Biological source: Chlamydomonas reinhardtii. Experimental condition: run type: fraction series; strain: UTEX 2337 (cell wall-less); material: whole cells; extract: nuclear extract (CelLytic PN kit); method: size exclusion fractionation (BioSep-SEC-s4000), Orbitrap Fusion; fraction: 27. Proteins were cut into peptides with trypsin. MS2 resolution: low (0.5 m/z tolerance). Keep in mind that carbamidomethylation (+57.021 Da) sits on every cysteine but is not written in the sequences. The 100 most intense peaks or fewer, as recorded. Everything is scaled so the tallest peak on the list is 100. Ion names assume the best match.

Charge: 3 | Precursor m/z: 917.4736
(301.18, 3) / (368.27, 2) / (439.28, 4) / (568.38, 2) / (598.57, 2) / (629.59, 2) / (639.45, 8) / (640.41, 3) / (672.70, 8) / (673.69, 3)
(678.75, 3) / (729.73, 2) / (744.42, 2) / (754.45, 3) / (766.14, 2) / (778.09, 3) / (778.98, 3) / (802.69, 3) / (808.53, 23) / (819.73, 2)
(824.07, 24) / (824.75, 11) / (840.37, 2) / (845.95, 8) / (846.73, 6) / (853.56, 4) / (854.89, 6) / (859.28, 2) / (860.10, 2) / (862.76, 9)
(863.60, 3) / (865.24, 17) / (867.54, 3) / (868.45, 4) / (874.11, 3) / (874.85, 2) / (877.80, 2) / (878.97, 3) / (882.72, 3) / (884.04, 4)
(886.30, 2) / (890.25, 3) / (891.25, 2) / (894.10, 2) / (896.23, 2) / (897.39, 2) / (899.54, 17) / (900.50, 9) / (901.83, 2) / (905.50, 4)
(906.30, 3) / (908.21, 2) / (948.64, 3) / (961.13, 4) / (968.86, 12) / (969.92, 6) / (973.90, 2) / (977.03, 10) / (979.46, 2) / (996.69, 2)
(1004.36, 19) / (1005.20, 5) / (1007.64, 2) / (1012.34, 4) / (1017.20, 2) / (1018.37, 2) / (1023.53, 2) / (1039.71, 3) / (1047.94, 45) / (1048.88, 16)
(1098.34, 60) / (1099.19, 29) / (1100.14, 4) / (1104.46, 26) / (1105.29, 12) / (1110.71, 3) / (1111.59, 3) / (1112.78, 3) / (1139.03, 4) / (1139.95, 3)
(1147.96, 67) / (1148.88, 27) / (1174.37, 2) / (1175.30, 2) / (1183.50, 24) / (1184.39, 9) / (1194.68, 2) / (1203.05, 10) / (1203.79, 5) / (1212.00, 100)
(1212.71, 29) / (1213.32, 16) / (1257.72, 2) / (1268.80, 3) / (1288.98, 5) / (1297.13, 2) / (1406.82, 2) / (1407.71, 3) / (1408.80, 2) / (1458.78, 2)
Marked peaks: 439.28 b6-H2O | 744.42 b9 | 754.45 y6 | 808.53 y22+++ | 845.95 y23+++ | 862.76 y14++ | 867.54 y7 | 968.86 y16++ | 1004.36 y17++ | 1047.94 y18++ | 1104.46 y19++ | 1147.96 y20++ | 1183.50 y21++ | 1203.05 y22-H2O++ or y22-NH3++ | 1212.00 y22++ | 1257.72 y10
Peptide call: TGGIGASLSAVIHESLFNELDHEVVR (confident, 99%)
Mass error: -1.6 ppm | Bond coverage: 12 of 25 | From protein: pyruvate dehydrogenase (acetyl-transferring) (CHLRE_03g194200v5, A0A2K3DYL5) | Taxon: Chlamydomonas reinhardtii